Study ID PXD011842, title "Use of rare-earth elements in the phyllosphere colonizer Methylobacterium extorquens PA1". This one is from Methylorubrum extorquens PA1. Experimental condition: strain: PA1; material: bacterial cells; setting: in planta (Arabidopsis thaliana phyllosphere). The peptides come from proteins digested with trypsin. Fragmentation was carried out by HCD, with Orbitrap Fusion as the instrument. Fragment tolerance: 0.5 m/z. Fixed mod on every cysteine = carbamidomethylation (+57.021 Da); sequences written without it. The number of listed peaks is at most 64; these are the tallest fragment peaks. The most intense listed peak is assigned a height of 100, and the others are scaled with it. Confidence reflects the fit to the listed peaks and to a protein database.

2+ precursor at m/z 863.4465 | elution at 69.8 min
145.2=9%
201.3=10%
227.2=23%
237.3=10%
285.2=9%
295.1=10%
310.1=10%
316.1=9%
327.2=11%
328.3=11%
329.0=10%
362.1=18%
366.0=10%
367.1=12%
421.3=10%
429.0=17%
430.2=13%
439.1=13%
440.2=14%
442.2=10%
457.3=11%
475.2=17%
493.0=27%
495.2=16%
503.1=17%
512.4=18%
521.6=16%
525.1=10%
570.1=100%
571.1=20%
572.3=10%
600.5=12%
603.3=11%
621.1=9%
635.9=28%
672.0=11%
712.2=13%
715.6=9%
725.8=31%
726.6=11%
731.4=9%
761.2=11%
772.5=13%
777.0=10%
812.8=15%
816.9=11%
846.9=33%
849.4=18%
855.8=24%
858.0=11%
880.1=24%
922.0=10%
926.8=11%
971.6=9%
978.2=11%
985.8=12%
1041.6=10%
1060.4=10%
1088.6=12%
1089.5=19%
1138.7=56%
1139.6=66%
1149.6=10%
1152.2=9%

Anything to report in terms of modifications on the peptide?
Modifications to report: none.

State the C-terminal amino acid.
The residue is arginine (R).

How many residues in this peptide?
The peptide is 17 residues long.

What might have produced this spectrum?
LLTEMPGPDGDAVAAIR
Posterior probability: 99%

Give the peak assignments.
227.2 (b2); 310.1 (b3-18); 457.3 (b4); 493.0 (y10^2); 512.4 (y5-17 or y11-18^2); 570.1 (y12^2); 600.5 (y6); 715.6 (y7); 772.5 (y8); 1041.6 (y11); 1138.7 (y12)